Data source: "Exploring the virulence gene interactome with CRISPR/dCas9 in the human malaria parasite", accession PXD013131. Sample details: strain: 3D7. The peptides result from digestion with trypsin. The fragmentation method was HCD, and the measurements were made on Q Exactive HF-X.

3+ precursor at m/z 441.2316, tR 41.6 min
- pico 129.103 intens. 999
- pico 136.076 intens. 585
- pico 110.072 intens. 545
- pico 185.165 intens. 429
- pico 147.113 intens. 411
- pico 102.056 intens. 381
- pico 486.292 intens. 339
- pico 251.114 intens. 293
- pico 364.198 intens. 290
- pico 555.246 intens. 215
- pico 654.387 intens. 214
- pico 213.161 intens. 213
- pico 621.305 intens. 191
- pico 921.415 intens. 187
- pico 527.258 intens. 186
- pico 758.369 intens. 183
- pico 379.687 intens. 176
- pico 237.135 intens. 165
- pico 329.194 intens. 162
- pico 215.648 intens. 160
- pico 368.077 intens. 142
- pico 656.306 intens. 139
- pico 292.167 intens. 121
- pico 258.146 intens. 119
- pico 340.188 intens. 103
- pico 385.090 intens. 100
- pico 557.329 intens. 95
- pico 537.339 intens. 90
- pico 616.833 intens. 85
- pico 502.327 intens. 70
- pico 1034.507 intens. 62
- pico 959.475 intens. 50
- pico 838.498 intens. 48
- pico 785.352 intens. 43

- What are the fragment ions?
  [(147.11, "y1 +K"), (537.34, "y4 +VYK"), (251.11, "b2 +(+42.01)-AH"), (364.20, "b3 +L"), (527.26, "b4 +Y"), (656.31, "b5 +E"), (785.35, "b6 +E"), (129.10, "y1-H2O"), (102.06, "imm(E)"), (110.07, "imm(H)"), (136.08, "imm(Y)")]

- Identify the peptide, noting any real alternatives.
  (+42.01)-AHLYEEVYKK
Confidence: high
Also possible: none

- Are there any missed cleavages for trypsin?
  The enzyme failed to cut after K9, giving a count of 1.

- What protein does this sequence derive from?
  Nuclear cap-binding protein subunit 2 (PF3D7_0415500, Q8I1T2), residues 2 to 11.